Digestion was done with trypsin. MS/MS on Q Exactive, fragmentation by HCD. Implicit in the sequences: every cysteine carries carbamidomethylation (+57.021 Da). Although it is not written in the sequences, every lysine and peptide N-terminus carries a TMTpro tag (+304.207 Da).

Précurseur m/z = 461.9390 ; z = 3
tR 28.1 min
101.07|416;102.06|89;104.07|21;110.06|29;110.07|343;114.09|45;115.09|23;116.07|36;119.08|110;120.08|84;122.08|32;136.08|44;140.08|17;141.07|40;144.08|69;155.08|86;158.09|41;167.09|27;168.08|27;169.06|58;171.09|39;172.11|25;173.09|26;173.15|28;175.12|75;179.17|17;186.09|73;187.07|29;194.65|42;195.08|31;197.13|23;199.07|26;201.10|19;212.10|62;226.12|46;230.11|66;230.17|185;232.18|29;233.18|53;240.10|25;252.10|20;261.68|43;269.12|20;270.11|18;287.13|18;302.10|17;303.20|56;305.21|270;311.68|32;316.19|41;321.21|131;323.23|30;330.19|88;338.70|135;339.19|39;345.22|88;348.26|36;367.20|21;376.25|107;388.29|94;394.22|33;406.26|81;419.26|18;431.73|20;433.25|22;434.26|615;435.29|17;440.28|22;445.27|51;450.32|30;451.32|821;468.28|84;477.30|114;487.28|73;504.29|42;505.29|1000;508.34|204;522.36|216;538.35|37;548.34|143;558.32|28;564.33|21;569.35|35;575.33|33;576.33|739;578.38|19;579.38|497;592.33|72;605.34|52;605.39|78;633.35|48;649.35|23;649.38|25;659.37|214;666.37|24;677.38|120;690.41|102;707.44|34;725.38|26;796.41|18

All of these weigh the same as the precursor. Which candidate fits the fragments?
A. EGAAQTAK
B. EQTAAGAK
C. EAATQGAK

C - EAATQGAK. The counts of b and y ions that match are 5 for A, 5 for B and 9 for C.

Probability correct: 99%
Matched peaks:
ion	m/z
b2	505.29
y1	451.32
b3	576.33
b1	434.26
y3	579.38
imm(Q)	101.07
intact tag	305.21
y2	522.36
b4-H2O	659.37
a3	548.34
b4	677.38
a2	477.30
y4-NH3	690.41
imm(E)	102.06
int. AT-H2O	155.08
a1	406.26
b2-H2O	487.28
int. QG	186.09
int. TQ	230.11
int. TQ-H2O	212.10
y2++	261.68
int. QG-CO	158.09
y4	707.44
b3-H2O	558.32
int. AT	173.09
a4	649.38
int. TQG-H2O	269.12
int. TQG	287.13